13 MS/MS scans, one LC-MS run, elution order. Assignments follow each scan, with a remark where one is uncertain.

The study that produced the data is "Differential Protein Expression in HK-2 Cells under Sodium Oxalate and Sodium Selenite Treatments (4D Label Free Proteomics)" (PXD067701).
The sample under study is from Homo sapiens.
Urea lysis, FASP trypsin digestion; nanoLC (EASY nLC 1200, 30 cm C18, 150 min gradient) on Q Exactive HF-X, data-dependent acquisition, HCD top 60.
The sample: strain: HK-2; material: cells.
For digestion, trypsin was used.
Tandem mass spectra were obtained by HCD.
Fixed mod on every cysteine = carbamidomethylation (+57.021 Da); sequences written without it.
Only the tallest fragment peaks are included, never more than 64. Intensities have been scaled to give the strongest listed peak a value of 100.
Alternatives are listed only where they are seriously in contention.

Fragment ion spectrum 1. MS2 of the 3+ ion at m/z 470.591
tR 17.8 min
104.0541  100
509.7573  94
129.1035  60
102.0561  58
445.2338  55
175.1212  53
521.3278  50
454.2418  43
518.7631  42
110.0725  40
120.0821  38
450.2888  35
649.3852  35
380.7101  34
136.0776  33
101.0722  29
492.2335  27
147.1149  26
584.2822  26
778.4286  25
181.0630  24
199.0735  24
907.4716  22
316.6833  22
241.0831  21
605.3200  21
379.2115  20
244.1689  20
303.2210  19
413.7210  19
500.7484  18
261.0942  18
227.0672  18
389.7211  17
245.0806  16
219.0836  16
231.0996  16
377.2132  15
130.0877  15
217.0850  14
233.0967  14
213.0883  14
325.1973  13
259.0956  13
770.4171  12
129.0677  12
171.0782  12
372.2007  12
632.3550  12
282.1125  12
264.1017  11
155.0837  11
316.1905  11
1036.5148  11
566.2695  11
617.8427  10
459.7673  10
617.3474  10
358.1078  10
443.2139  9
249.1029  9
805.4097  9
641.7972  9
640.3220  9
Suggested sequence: IQHIQNAIDTEK [0.75]; else something else [0.25]
Annotated peaks: {"101.0722": "immonium Q", "102.0561": "immonium E", "110.0725": "immonium H", "129.1035": "y1-H2O", "130.0877": "y1-NH3", "147.1149": "y1", "377.2132": "y3", "379.2115": "b3", "459.7673": "b8++", "492.2335": "y4", "605.3200": "y5", "640.3220": "y11-NH3++"}

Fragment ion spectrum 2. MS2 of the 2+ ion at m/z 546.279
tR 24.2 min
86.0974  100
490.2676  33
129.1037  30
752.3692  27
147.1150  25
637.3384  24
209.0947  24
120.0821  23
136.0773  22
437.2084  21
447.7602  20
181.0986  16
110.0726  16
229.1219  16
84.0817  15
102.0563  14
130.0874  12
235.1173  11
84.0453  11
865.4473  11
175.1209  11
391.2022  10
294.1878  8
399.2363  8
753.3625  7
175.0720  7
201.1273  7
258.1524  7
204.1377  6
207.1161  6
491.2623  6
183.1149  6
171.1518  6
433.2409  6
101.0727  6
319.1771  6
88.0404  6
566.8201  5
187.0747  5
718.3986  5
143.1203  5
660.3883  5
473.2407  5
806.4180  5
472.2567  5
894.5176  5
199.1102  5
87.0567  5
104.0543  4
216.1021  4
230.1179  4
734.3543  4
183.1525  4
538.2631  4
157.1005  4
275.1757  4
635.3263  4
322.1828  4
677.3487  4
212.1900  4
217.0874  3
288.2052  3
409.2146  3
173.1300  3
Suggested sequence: EPLDFGGTQK [0.99]
Formula: C48H74N12O17
Matched intensity: 65%
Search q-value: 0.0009
Organism: Homo sapiens
Specificity: one end was not made by the enzyme
Annotated peaks: {"84.0453": "immonium E-H2O", "84.0817": "immonium K-NH3", "86.0974": "immonium L/I", "88.0404": "immonium D", "101.0727": "immonium Q", "102.0563": "a1", "120.0821": "immonium F", "129.1037": "y1-H2O", "130.0874": "y1-NH3", "147.1150": "y1", "199.1102": "a2", "201.1273": "int(LD-CO)", "209.0947": "b2-H2O", "216.1021": "int(GGT)", "229.1219": "int(LD)", "230.1179": "int(TQ)", "258.1524": "y2-NH3", "275.1757": "y2", "319.1771": "y6++", "322.1828": "b3-H2O", "433.2409": "y4", "437.2084": "b4-H2O", "472.2567": "y5-H2O", "473.2407": "y5-NH3", "490.2676": "y5", "637.3384": "y6", "734.3543": "y7-H2O", "752.3692": "y7", "865.4473": "y8"}

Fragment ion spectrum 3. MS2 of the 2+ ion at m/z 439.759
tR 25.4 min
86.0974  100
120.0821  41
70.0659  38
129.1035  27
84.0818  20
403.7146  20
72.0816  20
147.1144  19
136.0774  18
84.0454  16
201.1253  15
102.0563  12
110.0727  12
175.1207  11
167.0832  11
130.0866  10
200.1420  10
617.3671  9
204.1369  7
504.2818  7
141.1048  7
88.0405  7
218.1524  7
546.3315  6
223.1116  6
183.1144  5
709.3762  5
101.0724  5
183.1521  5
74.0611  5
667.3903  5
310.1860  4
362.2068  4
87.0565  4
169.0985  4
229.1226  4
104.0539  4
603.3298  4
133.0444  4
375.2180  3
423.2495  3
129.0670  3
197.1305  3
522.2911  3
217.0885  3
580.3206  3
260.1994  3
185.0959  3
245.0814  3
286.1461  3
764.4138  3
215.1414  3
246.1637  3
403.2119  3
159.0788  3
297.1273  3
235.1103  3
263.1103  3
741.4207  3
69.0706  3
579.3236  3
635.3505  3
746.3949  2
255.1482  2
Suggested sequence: SVIGFIDK [0.60]; else something else [0.40]
Annotated peaks: {"72.0816": "immonium V", "84.0818": "immonium K-NH3", "86.0974": "immonium L/I", "88.0405": "immonium D", "120.0821": "immonium F", "129.1035": "y1-H2O", "130.0866": "y1-NH3", "147.1144": "y1", "169.0985": "b2-H2O", "375.2180": "y3", "504.2818": "b5", "522.2911": "y4", "579.3236": "y5", "617.3671": "b6"}

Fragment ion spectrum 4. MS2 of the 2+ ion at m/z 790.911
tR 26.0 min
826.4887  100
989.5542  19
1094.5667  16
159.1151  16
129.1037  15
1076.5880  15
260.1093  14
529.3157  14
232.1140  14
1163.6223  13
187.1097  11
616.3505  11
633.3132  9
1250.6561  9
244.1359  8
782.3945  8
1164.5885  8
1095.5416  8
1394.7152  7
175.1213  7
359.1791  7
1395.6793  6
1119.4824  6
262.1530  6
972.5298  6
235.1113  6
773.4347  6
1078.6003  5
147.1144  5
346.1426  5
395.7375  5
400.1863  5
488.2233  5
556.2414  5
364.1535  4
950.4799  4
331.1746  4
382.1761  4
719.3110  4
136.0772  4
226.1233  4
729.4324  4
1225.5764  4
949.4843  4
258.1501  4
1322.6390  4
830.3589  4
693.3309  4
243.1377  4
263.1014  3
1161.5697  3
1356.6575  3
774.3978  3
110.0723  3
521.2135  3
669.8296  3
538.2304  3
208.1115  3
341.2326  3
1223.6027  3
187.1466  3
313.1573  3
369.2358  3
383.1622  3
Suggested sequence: SVGSSSSYPISPAVSR [0.99]
Formula: C67H109N19O25
Matched intensity: 54%
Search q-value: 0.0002
Organism: Homo sapiens
Specificity: one end was not made by the enzyme
Annotated peaks: {"136.0772": "immonium Y", "159.1151": "a2", "175.1213": "y1", "187.1097": "b2", "226.1233": "b3-H2O", "244.1359": "b3", "258.1501": "int(AVS)", "262.1530": "y2", "313.1573": "b4-H2O", "400.1863": "b5-H2O", "529.3157": "y5", "616.3505": "y6", "729.4324": "y7", "782.3945": "p-NH3++", "826.4887": "y8", "972.5298": "y9-NH3", "989.5542": "y9", "1076.5880": "y10", "1163.6223": "y11", "1250.6561": "y12", "1394.7152": "y14"}

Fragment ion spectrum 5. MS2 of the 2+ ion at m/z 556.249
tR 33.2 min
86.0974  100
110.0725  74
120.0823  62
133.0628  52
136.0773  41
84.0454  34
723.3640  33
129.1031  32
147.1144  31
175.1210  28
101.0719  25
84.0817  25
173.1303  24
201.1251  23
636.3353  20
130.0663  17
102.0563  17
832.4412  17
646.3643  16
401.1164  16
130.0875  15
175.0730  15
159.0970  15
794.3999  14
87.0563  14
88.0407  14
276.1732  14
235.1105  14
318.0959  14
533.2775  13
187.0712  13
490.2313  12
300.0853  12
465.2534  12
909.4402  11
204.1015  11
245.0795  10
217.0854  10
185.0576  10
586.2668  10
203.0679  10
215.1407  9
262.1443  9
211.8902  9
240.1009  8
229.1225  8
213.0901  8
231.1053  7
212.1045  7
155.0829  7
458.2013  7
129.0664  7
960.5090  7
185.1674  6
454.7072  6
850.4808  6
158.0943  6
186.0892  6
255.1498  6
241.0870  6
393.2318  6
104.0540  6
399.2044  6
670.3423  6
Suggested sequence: DSDASGWAFR [0.99]
Formula: C48H66N14O17
Matched intensity: 23%
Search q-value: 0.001
Organism: Homo sapiens
Specificity: one end was not made by the enzyme
Annotated peaks: {"88.0407": "a1", "120.0823": "immonium F", "158.0943": "y1-NH3", "175.0730": "a2", "175.1210": "y1", "185.0576": "b2-H2O", "203.0679": "b2", "300.0853": "b3-H2O", "318.0959": "b3", "393.2318": "y3", "636.3353": "y5", "723.3640": "y6", "794.3999": "y7", "909.4402": "y8"}

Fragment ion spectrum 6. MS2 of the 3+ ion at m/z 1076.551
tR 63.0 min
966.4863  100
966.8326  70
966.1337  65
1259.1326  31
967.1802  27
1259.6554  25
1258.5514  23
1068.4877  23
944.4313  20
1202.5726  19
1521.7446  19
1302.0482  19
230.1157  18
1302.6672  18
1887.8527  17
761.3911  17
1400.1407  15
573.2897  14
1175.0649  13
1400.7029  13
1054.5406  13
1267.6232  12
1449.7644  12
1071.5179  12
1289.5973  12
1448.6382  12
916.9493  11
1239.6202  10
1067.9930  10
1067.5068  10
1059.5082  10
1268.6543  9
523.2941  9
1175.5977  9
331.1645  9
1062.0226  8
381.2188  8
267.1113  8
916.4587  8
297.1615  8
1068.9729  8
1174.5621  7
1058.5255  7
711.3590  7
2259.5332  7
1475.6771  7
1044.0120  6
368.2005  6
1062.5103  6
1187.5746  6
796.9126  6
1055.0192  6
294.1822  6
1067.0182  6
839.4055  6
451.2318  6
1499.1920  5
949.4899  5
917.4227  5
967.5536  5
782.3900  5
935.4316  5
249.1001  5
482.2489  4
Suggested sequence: TQTPPVSPAPQ[Deamidated]PTEERLPSSPVYEDAASFK [0.35]; else something else [0.65]
Annotated peaks: {"230.1157": "b2", "294.1822": "y2", "331.1645": "b3", "381.2188": "y3", "523.2941": "y5", "711.3590": "b7", "966.4863": "y27+++", "1062.0226": "y19++", "1175.0649": "y21++", "1259.1326": "y23++", "1400.7029": "y26++"}

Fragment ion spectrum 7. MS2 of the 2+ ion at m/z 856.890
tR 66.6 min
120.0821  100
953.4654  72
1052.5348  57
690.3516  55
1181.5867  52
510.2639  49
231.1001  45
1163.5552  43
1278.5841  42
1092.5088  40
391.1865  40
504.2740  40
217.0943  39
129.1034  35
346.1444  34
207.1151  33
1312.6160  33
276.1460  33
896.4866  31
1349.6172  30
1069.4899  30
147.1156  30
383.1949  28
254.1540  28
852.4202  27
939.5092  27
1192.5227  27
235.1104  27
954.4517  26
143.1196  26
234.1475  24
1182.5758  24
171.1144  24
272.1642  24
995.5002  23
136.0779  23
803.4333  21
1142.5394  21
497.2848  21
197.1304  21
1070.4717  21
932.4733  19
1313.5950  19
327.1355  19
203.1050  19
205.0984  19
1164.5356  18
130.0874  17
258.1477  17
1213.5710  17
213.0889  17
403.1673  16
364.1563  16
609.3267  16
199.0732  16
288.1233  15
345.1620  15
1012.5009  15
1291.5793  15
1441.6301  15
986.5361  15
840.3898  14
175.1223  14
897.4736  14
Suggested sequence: FSEADACELWIDEK [0.99]
Formula: C75H109N17O27S
Matched intensity: 39%
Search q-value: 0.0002
Organism: Homo sapiens
Specificity: one end was not made by the enzyme
Annotated peaks: {"120.0821": "immonium F", "129.1034": "y1-H2O", "130.0874": "y1-NH3", "147.1156": "y1", "207.1151": "a2", "217.0943": "b2-H2O", "235.1104": "b2", "258.1477": "y2-H2O", "288.1233": "int(SEA)", "346.1444": "b3-H2O", "364.1563": "b3", "391.1865": "y3", "403.1673": "int(CEL)", "504.2740": "y4", "690.3516": "y5", "803.4333": "y6", "932.4733": "y7", "1092.5088": "y8", "1163.5552": "y9", "1278.5841": "y10", "1349.6172": "y11"}

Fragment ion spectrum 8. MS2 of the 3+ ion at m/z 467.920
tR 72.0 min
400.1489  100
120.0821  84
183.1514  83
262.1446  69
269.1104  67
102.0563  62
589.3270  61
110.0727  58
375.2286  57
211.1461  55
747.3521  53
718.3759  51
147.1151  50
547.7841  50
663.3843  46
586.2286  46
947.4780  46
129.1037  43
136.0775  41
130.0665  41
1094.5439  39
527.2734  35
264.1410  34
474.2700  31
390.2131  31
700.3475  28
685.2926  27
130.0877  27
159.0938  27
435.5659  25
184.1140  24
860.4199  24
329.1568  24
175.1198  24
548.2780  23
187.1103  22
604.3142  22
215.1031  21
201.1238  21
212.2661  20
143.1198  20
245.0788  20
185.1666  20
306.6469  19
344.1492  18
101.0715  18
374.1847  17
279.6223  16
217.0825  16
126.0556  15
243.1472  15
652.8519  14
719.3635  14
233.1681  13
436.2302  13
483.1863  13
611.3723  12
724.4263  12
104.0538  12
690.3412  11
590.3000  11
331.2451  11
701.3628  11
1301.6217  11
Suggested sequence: PPLFSLGYHQSR [0.99]
Formula: C65H96N18O17
Matched intensity: 29%
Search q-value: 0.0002
Organism: Homo sapiens
Specificity: one end was not made by the enzyme
Annotated peaks: {"101.0715": "immonium Q", "110.0727": "immonium H", "120.0821": "immonium F", "136.0775": "immonium Y", "175.1198": "y1", "264.1410": "y4++", "374.1847": "y6++", "390.2131": "y3", "435.5659": "y11+++", "527.2734": "y4", "547.7841": "y9++", "604.3142": "y10++", "652.8519": "y11++", "690.3412": "y5", "747.3521": "y6", "947.4780": "y8", "1094.5439": "y9"}

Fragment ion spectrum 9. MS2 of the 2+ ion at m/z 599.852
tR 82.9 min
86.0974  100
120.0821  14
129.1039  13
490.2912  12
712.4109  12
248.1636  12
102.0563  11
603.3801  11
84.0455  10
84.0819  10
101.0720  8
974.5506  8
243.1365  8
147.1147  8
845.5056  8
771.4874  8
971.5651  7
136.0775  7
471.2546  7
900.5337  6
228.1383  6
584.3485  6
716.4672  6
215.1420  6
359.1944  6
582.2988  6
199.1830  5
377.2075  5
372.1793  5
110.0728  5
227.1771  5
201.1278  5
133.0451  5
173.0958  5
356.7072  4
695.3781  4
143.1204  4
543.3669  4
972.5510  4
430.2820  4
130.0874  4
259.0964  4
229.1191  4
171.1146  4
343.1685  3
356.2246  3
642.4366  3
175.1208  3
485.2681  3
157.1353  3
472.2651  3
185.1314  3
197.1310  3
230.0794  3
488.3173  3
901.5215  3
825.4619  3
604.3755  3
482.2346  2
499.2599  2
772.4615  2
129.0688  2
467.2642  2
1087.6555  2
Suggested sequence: GAVAEEVLAAIR [0.85]; else something else [0.15]
Formula: C52H91N15O17
Matched intensity: 37%
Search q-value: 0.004
Organism: Homo sapiens
Specificity: one end was not made by the enzyme
Annotated peaks: {"84.0455": "immonium E-H2O", "86.0974": "immonium L/I", "101.0720": "a2", "102.0563": "immonium E", "129.0688": "b2", "175.1208": "y1", "228.1383": "b3", "430.2820": "y4", "543.3669": "y5", "642.4366": "y6", "771.4874": "y7", "971.5651": "y9"}

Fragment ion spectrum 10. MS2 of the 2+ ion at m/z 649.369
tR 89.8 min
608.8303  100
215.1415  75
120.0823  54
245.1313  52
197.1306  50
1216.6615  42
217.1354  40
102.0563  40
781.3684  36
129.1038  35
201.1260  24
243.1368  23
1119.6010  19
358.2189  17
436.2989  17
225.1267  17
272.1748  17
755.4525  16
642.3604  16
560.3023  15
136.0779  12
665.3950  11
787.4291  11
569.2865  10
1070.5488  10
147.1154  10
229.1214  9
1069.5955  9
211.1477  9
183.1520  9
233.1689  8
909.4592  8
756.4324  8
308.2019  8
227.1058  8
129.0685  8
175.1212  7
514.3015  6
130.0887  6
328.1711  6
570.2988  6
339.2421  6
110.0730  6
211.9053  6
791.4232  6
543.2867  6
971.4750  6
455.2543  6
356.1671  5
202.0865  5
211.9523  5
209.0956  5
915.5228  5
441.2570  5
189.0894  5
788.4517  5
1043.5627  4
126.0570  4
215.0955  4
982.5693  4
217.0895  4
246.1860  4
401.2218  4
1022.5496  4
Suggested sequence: DISNLLQIEPR [0.90]
Formula: C56H96N16O19
Matched intensity: 16%
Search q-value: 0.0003
Organism: Homo sapiens
Specificity: one end was not made by the enzyme
Annotated peaks: {"102.0563": "immonium E", "175.1212": "y1", "201.1260": "a2", "229.1214": "b2", "272.1748": "y2", "401.2218": "y3", "514.3015": "y4", "543.2867": "b5", "642.3604": "y5", "755.4525": "y6", "982.5693": "y8", "1069.5955": "y9"}

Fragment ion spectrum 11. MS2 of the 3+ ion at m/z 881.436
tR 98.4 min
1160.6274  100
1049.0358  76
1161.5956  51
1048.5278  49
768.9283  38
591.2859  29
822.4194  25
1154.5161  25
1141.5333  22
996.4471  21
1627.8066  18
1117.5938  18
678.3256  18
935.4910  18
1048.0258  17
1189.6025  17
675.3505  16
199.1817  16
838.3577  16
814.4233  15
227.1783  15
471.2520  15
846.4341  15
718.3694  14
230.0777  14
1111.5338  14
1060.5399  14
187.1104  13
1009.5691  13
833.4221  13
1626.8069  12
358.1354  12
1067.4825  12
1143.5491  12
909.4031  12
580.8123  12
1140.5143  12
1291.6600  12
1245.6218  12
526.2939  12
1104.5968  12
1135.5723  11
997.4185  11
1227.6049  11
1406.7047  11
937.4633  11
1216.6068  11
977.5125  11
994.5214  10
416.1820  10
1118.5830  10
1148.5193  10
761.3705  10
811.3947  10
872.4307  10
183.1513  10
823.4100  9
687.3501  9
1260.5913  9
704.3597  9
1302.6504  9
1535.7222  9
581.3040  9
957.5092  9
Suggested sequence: SSLHLMQTSFQLLSASACPEYNR as its M+2 isotope [0.60]; else something else [0.40]
Annotated peaks: {"678.3256": "y5", "687.3501": "b12++", "814.4233": "b15-NH3++", "838.3577": "y6", "909.4031": "y7", "996.4471": "y8", "1067.4825": "y9", "1154.5161": "y10", "1260.5913": "b11", "1626.8069": "b15-H2O", "1627.8066": "b15-NH3"}

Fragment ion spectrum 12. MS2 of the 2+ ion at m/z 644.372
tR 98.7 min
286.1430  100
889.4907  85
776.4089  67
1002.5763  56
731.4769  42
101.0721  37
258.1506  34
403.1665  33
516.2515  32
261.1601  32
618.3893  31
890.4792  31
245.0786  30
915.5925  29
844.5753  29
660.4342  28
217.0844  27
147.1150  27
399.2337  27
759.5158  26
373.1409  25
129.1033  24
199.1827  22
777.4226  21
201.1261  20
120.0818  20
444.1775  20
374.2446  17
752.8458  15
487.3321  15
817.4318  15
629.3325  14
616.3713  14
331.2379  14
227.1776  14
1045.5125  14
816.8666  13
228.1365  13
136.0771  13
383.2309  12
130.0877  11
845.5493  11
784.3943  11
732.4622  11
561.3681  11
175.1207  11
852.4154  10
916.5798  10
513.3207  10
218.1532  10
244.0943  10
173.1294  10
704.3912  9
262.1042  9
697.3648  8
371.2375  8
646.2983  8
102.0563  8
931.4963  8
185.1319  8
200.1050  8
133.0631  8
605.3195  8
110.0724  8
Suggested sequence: DEQALLSSILAK [0.99]
Formula: C56H98N14O20
Matched intensity: 29%
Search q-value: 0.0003
Organism: Homo sapiens
Specificity: one end was not made by the enzyme
Annotated peaks: {"101.0721": "immonium Q", "102.0563": "immonium E", "129.1033": "y1-H2O", "130.0877": "y1-NH3", "147.1150": "y1", "201.1261": "y2-NH3", "217.0844": "a2", "218.1532": "y2", "245.0786": "b2", "331.2379": "y3", "373.1409": "b3", "444.1775": "b4", "513.3207": "y10-H2O++", "618.3893": "y6", "731.4769": "y7", "844.5753": "y8", "915.5925": "y9"}

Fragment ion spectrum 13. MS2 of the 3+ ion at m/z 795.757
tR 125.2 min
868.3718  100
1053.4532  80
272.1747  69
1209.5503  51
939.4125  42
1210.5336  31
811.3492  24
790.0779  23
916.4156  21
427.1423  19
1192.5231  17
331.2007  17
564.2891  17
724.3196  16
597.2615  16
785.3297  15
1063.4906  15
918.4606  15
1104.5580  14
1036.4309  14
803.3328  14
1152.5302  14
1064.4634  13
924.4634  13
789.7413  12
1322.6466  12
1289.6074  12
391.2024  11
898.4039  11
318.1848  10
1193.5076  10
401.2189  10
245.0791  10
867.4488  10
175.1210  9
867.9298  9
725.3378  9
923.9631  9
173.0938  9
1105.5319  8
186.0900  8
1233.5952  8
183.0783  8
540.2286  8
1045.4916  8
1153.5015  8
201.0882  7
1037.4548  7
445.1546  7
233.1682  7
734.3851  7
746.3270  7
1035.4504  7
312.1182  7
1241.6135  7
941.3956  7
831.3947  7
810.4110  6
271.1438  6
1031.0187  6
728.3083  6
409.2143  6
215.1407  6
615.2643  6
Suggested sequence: QPVTLLDIYTHWQQTSELGR [0.60]; else something else [0.40]
Annotated peaks: {"175.1210": "y1", "409.2143": "b4-NH3", "734.3851": "b12++", "789.7413": "p-H2O+++", "790.0779": "p-NH3+++", "918.4606": "y8", "923.9631": "y15++", "924.4634": "y15++ M+1", "1031.0187": "y17++", "1104.5580": "y9", "1241.6135": "y10"}